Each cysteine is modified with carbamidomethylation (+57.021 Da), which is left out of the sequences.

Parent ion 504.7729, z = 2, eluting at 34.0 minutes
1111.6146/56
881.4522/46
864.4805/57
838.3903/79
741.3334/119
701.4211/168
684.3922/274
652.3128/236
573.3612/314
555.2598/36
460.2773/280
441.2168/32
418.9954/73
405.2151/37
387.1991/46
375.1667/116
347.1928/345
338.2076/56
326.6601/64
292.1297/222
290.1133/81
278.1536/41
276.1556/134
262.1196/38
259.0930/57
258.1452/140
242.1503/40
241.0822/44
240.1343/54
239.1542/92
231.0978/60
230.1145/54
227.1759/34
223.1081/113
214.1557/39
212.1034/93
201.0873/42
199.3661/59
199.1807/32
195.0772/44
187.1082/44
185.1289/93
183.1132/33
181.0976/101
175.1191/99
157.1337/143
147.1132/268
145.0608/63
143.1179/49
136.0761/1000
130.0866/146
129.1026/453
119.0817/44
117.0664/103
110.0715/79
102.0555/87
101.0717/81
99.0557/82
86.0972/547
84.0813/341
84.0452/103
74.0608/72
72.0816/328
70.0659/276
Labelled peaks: 147.1132 = y1 +K | 276.1556 = y2 +E | 347.1928 = y3 +A | 460.2773 = y4 +I | 573.3612 = y5 +I | 701.4211 = y6 +Q | 864.4805 = y7 +Y | 145.0608 = b2 +GS | 129.1026 = y1-H2O | 130.0866 = y1-NH3 | 258.1452 = y2-H2O | 684.3922 = y6-NH3 | 290.1133 = b3-H2O | 117.0664 = a2 | 157.1337 = internal-IA-CO | 185.1289 = internal-IA | 199.1807 = internal-II-CO | 201.0873 = internal-AE | 214.1557 = internal-QI-CO | 227.1759 = internal-II | 242.1503 = internal-QI | 292.1297 = internal-YQ | 405.2151 = internal-YQI | 84.0452 = Imm-E-H2O | 84.0813 = Imm-K-NH3 | 86.0972 = Imm-L/I | 101.0717 = Imm-Q | 102.0555 = Imm-E | 136.0761 = Imm-Y
Best hit: GSYQIIAEK
Confidence: secure, 99%
Alternative assignments: none close
Mods: none; Molecular formula: C45H73N11O15; Monoisotopic mass: 1007.5288 Da; Share of listed intensity explained: 66%; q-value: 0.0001; Precursor neutral mass: 1007.531 Da; Residues the ladder does not order: G1-S2

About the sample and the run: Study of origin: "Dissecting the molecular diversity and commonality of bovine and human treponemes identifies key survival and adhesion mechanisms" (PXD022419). Sample details: organism: Treponema phagedenis; material: cell pellet. Protease: trypsin. The measurements were made on Q Exactive.